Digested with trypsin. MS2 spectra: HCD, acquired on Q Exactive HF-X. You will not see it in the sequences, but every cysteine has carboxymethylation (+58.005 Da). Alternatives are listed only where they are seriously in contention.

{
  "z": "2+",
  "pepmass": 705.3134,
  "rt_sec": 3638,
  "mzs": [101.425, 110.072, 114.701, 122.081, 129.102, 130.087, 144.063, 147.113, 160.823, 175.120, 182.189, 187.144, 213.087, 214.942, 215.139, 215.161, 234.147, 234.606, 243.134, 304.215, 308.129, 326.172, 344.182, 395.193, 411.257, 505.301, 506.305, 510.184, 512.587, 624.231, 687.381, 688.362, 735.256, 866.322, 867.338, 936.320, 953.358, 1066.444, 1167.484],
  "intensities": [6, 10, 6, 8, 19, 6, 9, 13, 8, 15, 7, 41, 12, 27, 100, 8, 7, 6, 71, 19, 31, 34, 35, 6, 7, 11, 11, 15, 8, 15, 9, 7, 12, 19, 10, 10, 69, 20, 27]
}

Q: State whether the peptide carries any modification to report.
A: The answer is no.

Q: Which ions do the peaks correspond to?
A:
ion	m/z
y1-H2O	129.10
y1-NH3	130.09
y1	147.11
a2	215.14
b2	243.13
y2	308.13
b3-H2O	326.17
b3	344.18
y4	510.18
y5	624.23
y6-NH3	735.26
y7	866.32
y8-NH3	936.32
y8	953.36
y9	1066.44
y10	1167.48

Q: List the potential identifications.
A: LETLSNQNSDCK (confident, 99%)

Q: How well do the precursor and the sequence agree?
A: The calculated m/z is 705.3143, so the error is -1.3 ppm.